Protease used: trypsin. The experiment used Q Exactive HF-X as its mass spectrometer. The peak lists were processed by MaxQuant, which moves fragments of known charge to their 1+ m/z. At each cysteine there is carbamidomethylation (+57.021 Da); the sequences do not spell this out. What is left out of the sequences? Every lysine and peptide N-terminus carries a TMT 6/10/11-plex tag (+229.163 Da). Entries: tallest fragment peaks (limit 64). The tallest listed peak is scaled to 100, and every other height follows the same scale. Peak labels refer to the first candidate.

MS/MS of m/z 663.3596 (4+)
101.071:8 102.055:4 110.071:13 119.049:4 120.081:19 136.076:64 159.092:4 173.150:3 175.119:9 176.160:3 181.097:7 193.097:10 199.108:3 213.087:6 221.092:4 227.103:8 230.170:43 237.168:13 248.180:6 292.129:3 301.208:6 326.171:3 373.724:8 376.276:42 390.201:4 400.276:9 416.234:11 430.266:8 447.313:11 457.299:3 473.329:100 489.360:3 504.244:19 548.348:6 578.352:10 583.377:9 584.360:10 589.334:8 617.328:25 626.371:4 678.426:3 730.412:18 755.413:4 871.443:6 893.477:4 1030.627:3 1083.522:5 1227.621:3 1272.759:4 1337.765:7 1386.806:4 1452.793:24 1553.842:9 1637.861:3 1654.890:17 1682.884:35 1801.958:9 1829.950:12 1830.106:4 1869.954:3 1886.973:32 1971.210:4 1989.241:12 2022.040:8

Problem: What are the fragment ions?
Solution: 101.071 imm Q, 102.055 imm E, 120.081 imm F, 136.076 imm Y, 193.097 int. GY-28, 221.092 int. GY, 230.170 tag ion, 237.168 y(2)(2+), 292.129 int. YQ, 376.276 y(1), 390.201 b(1), 473.329 y(2), 504.244 b(2), 583.377 y(3)-18, 584.360 y(3)-17, 589.334 a(3), 617.328 b(3), 730.412 b(4), 893.477 b(5), 1337.765 b(7), 1452.793 b(8), 1553.842 b(9), 1654.890 a(10), 1682.884 b(10), 1801.958 a(11), 1829.950 b(11), 1869.954 b(12)-17, 1886.973 b(12)

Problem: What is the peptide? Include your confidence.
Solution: CNLLYSKDTEFGYQPK (very high, 99%)

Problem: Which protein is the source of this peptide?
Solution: Serine protease 27 (PRSS27, Q9BQR3), residues 191 to 206.

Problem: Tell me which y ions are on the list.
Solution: y1 and y2.

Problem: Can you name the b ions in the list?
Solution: b1, b2, b3, b4, b5, b7, b8, b9, b10, b11 and b12.

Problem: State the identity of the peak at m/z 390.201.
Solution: The peak at m/z 390.201 is assigned to b(1), which represents the first residue (C), charge 1+.